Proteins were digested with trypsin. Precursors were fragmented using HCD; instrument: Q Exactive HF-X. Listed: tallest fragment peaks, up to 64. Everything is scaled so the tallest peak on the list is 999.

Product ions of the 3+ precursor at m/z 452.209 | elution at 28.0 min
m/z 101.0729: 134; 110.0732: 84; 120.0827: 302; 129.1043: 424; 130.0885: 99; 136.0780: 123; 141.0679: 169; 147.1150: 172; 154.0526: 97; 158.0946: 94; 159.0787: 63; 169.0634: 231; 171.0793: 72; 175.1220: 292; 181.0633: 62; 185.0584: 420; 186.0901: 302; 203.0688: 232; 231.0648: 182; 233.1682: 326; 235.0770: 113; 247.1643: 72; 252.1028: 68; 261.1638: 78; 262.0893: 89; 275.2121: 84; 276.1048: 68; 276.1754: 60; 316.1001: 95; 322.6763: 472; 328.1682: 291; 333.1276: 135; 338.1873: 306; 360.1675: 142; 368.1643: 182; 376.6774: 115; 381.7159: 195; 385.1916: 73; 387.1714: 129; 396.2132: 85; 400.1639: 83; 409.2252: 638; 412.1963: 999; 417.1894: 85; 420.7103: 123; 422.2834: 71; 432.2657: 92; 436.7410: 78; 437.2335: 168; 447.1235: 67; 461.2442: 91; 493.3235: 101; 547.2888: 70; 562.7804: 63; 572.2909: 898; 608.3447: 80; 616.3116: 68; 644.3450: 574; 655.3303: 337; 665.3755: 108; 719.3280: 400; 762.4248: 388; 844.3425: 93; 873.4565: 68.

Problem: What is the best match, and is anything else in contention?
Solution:
#1 DDSM[+15.9949]QPGDAFKK (confidence 0.99)

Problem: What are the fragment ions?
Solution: imm(Q) (101.07), imm(F) (120.08), y1-H2O (129.10), y1-NH3 (130.09), y1 (147.12), a2 (203.07), b2 (231.06), y4²⁺ (247.16), y2 (275.21), y7²⁺ (381.72), y3 (422.28), y8-H2O²⁺ (436.74), y8-NH3²⁺ (437.23), b4-H2O (447.12), y4 (493.32), y10²⁺ (562.78), y5 (608.34), y6 (665.38), y7 (762.42), y8-NH3 (873.46)
Looks chimeric with: ANM[+15.9949]YAYR, 2+, precursor 452.71. Ions: y1 (175.12), b2 (186.09), b3 (333.13), y2 (338.19), y3 (409.23), y4 (572.29), y5 (719.33)